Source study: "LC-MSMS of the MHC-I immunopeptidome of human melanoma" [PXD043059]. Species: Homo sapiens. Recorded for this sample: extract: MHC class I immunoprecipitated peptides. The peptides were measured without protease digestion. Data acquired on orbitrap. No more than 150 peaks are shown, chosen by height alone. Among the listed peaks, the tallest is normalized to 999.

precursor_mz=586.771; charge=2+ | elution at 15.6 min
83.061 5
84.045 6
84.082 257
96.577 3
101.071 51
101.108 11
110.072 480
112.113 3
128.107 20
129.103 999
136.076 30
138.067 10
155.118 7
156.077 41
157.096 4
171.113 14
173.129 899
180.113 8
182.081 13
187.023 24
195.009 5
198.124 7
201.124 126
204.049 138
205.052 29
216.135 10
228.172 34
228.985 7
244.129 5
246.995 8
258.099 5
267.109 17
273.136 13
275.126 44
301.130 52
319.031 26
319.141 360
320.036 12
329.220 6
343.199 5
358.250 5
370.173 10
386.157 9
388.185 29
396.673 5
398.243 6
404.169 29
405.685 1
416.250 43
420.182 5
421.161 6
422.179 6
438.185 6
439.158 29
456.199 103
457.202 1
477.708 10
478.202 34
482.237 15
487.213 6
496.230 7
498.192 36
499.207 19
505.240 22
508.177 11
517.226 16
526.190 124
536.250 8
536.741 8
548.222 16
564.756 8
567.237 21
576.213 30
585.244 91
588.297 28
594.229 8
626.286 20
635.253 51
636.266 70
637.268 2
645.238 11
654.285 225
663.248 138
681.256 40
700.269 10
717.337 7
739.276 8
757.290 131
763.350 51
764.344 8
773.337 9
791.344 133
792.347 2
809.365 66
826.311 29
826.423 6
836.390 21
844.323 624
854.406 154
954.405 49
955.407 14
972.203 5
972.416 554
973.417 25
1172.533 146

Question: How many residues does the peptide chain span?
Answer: The peptide is 10 residues long.

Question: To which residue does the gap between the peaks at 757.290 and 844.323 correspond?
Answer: The match is serine (S): gap 87.033, residue mass 87.032.

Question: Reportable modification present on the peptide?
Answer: No, none.

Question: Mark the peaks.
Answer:
- y1, 182.081
- y2, 319.141
- y3, 456.199
- y5, 700.269
- y6, 757.290
- y7, 844.323
- y8, 972.416
- y9^2, 536.250
- b2, 201.124
- b3, 329.220
- b4, 416.250
- b7, 717.337
- b8, 854.406
- b9^2, 496.230
- y2-18, 301.130
- y4-18, 567.237
- y6-18, 739.276
- y7-18, 826.311
- y8-18, 954.405
- y8-18^2, 477.708
- y8-17^2, 478.202
- b4-18, 398.243
- b8-18, 836.390
- a2, 173.129
- precursor, 1172.533
- internal-KS-18, 198.124
- internal-KS, 216.135
- internal-VK, 228.172
- internal-EH, 267.109
- internal-HH, 275.126
- internal-EHH-18, 386.157
- internal-KSGD, 388.185
- internal-EHH, 404.169
- internal-GDEH, 439.158
- imm(E-18), 84.045
- imm(K-17), 84.082
- imm(K), 101.108
- imm(H), 110.072
- imm(Y), 136.076
- y3 M+1, 457.202
- y8-18 M+1, 955.407
- y8 M+1, 973.417

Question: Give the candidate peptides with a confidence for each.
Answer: TVKSGDEHHY
Match probability: 0.99
Other candidates: -

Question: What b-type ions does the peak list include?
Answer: b2, b3, b4, b7, b8 and b9.

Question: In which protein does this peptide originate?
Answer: IgG receptor FcRn large subunit p51 (FCGRT, P55899), residues 264 to 273.

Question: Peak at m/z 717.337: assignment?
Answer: The peak at m/z 717.337 is the ion b7, which here means the first 7 residues (TVKSGDE), charge 1+.

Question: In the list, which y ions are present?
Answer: y1, y2, y3, y5, y6, y7, y8 and y9.